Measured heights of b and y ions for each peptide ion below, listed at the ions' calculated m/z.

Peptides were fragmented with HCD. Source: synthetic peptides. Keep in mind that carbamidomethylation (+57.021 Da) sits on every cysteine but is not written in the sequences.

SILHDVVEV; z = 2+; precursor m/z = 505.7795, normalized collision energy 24
118.086 58 y1
201.123 15 b2
247.129 20 y2
333.184 5 b6++
346.197 3 y3
382.719 5 b7++
447.240 13 b8++
451.266 4 b4
566.293 10 b5
665.362 55 b6
764.430 100 b7
810.436 3 y7
893.473 91 b8

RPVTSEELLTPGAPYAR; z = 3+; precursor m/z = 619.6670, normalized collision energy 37
175.119 13 y1
246.156 1 y2
253.640 3 y4++
254.161 1 b2
335.680 1 b6++
353.230 2 b3
366.195 24 y7++
400.201 5 b7++
409.219 3 y3
416.719 2 y8++
454.277 3 b4
456.743 2 b8++
506.272 30 y4
513.285 1 b9++
541.309 3 b5
563.809 4 b10++
577.309 8 y5
634.331 37 y6
670.352 16 b6
731.383 100 y7
799.394 71 b7
832.431 17 y8
912.479 48 b8
945.515 5 y9
1025.563 12 b9
1126.610 4 b10

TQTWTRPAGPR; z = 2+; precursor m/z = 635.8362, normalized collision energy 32
175.119 30 y1
230.114 100 b2
272.172 7 y2
327.196 3 y6++
329.193 8 y3
331.161 29 b3
377.720 8 y7++
400.230 5 y4
470.759 13 y8++
497.283 79 y5
517.241 3 b4
521.283 17 y9++
585.312 17 y10++
653.384 4 y6
754.432 7 y7
774.389 29 b6
940.511 4 y8
942.479 8 b8
999.501 17 b9
1041.559 9 y9
1096.553 14 b10

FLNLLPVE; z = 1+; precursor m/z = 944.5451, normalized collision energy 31
247.129 6 y2
261.160 20 b2
344.182 44 y3
375.203 100 b3
457.266 8 y4
488.287 48 b4
601.371 11 b5

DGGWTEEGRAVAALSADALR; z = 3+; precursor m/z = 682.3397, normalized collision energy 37
173.056 13 b2
175.119 24 y1
230.077 12 b3
288.203 3 y2
359.240 50 y3
416.156 10 b4
474.267 13 y4
494.710 3 b9++
517.204 4 b5
530.228 4 b10++
545.304 23 y5
579.762 2 b11++
607.354 1 y12++
632.336 70 y6
635.865 22 y13++
700.386 22 y14++
745.420 26 y7
764.908 38 y15++
815.431 100 y16++
816.457 62 y8
887.495 34 y9
908.471 10 y17++
936.982 6 y18++
986.563 6 y10
988.412 4 b9
1057.600 7 y11
1059.449 11 b10
1158.517 4 b11
1229.555 4 b12
1300.592 9 b13
1413.676 1 b14

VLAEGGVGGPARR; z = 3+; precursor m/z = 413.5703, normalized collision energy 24
175.119 1 y1
213.160 9 b2
284.197 1 b3
413.736 15 y9++
478.257 13 y10++
513.776 100 y11++
570.318 21 y12++